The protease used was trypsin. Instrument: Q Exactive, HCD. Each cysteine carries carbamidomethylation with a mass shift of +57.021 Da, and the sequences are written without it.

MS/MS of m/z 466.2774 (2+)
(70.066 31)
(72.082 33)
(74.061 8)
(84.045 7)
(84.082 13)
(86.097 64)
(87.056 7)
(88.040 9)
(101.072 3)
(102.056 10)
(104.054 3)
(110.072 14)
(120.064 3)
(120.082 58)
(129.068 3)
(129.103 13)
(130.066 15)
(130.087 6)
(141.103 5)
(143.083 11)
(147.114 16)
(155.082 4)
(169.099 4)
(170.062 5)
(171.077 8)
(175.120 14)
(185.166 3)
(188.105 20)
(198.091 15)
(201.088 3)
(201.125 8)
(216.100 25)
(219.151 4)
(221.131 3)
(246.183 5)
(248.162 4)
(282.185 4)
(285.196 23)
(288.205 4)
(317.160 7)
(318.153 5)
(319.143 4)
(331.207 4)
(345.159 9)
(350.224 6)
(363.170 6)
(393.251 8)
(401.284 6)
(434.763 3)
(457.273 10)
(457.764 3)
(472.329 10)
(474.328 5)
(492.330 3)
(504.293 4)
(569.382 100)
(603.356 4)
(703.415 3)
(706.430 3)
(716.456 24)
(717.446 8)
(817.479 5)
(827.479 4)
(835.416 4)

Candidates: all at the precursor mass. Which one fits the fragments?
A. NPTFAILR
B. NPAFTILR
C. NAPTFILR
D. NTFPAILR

Option D: NTFPAILR. Matched b and y fragment ions: 5 for A, 4 for B, 4 for C and 9 for D.

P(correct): 0.99
Identified fragments: 70.066 immonium P, 74.061 immonium T, 86.097 immonium L/I, 87.056 a1, 120.082 immonium F, 141.103 PA-CO internal, 169.099 PA internal, 175.120 y1, 188.105 a2, 198.091 b2-H2O, 216.100 b2, 282.185 PAI internal, 285.196 y5++, 288.205 y2, 345.159 b3-H2O, 363.170 b3, 401.284 y3, 457.273 p-H2O++, 457.764 p-NH3++, 472.329 y4, 569.382 y5, 716.456 y6